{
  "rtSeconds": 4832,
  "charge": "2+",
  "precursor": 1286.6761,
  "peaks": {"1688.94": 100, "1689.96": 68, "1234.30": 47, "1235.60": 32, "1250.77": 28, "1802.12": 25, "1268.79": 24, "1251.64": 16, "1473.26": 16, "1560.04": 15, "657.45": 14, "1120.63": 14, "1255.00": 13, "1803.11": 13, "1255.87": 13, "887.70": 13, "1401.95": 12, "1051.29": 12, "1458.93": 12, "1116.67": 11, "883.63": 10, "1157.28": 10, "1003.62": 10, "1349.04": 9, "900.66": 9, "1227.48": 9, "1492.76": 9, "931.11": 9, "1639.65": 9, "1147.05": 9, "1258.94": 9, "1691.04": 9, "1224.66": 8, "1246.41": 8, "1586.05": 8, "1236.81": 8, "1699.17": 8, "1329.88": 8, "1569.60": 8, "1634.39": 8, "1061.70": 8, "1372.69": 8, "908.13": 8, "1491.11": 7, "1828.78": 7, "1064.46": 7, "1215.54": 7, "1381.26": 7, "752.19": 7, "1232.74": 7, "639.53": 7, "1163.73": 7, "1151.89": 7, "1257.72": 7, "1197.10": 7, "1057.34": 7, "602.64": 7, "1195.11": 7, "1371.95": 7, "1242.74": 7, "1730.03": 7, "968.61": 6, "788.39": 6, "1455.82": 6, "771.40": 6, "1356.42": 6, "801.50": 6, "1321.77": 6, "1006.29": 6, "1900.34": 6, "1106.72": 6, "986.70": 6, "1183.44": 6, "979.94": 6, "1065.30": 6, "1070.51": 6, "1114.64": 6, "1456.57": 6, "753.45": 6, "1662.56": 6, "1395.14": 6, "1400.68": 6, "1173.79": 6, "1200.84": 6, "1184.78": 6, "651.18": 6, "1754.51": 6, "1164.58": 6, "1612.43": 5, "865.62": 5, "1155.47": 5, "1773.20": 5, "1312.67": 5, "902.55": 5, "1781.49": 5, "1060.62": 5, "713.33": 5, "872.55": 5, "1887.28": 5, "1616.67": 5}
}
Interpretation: AM(cam)LEDIAVLTGGEVITEDLGLDLK
Confidence: 0.15
Could also be: AMLED(cam)IAVLTGGEVITEDLGLDLK - 0.10; AMLE(cam)DIAVLTGGEVITEDLGLDLK - 0.10
The site of the modification is ambiguous.
Peaks accounted for for the first candidate: [(801.50, "b7"), (872.55, "a8"), (900.66, "b8"), (902.55, "y8"), (986.70, "y9-17"), (1003.62, "y9"), (1114.64, "b10"), (1116.67, "y10"), (1157.28, "y22^2"), (1329.88, "a13"), (1401.95, "y13"), (1458.93, "y14"), (1560.04, "y15")]

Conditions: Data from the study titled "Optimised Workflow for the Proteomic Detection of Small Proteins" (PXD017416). Taxon: Bacillus subtilis subsp. subtilis str. 168. Experimental condition: strain: 168 trp+; material: cells (intracellular proteins); extract: Lys-C digest; method: LTQ Orbitrap Elite, CID. Dissociation method: CID. Expect fragment mass errors of up to 0.5 m/z.